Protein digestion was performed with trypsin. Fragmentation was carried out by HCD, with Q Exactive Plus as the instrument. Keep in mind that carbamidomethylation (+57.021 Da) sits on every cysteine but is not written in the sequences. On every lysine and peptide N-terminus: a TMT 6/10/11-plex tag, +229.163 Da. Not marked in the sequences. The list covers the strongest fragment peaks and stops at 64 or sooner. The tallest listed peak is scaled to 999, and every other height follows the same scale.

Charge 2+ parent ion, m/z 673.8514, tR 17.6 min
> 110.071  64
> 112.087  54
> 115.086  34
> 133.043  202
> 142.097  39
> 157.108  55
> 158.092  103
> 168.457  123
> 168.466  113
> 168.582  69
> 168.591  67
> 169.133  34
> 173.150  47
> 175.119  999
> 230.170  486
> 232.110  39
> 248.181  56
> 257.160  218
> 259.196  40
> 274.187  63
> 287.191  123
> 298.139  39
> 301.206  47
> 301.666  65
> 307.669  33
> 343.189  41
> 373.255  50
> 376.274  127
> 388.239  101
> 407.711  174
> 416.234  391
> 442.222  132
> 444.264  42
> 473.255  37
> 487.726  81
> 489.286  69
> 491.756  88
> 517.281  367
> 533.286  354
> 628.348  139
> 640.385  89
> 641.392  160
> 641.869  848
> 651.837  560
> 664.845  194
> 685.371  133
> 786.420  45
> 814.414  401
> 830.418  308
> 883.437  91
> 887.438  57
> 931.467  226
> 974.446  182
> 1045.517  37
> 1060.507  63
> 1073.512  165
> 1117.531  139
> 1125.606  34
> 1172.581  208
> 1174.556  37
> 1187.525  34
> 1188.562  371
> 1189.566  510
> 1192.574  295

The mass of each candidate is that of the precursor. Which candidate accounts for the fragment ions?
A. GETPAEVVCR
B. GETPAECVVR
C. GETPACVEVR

Candidate B. Count of matched b and y ions: 11 for A, 15 for B and 11 for C.

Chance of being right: 99%
Peak identities: y1 175.119, y2 274.187, y3 373.255, y4 533.286, y7 830.418, y8 931.467, y9 1060.507, b1 287.191, b2 416.234, b3 517.281, b5 685.371, b6 814.414, b7 974.446, b8 1073.512, b9 1172.581, y1-H2O 157.108, y1-NH3 158.092, y2-NH3 257.160, a1 259.196, a2 388.239, a3 489.286, a6 786.420, a8 1045.517, parent-H2O++ 664.845, internal PAE 298.139, immonium R-NH3 112.087, immonium C(cam) 133.043, cleaved tag 230.170